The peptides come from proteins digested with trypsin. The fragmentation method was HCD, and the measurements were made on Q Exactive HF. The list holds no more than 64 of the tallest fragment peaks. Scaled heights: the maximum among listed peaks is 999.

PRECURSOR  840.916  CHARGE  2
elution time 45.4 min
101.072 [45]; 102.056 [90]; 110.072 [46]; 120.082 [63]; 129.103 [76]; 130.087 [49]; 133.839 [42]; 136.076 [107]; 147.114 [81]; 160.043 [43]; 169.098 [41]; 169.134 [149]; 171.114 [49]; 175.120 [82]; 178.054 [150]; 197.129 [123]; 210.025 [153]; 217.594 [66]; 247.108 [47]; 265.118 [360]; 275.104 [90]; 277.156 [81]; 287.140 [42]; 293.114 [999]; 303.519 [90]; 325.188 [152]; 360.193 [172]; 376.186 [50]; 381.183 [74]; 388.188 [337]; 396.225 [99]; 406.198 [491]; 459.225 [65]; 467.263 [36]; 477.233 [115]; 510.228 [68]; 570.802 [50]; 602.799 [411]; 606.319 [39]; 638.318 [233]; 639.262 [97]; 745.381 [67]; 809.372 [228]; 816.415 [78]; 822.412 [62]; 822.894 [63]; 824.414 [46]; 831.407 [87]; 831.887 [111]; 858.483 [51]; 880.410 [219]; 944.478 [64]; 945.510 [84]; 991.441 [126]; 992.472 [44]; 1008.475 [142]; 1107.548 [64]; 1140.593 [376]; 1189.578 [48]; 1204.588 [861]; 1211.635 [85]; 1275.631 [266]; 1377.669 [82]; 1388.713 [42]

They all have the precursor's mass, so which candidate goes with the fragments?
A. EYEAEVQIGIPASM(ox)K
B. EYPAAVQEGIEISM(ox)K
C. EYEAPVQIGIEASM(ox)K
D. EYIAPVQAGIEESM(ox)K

EYIAPVQAGIEESM(ox)K (D). Count of matched b and y ions: 5 for A, 4 for B, 5 for C and 16 for D.

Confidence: 99%
Ions assigned: Imm-Q 101.072, a1 102.056, y1-H2O 129.103, y1-NH3 130.087, Imm-Y 136.076, y1 147.114, AP internal 169.098, PV-CO internal 169.134, GI internal 171.114, PV internal 197.129, a2 265.118, b2-H2O 275.104, YI internal 277.156, b2 293.114, PVQ internal 325.188, y3 381.183, b3-H2O 388.188, APVQ internal 396.225, b3 406.198, b4-H2O 459.225, b4 477.233, y4 510.228, y11-CH4SO++ 570.802, y11++ 602.799, y12-CH4SO++ 606.319, y12++ 638.318, y5 639.262, y7 809.372, y8-CH4SO 816.415, y8 880.410, y9-NH3 991.441, y9 1008.475, y10 1107.548, y11-CH4SO 1140.593, y11 1204.588, y12-CH4SO 1211.635, y12 1275.631, y13 1388.713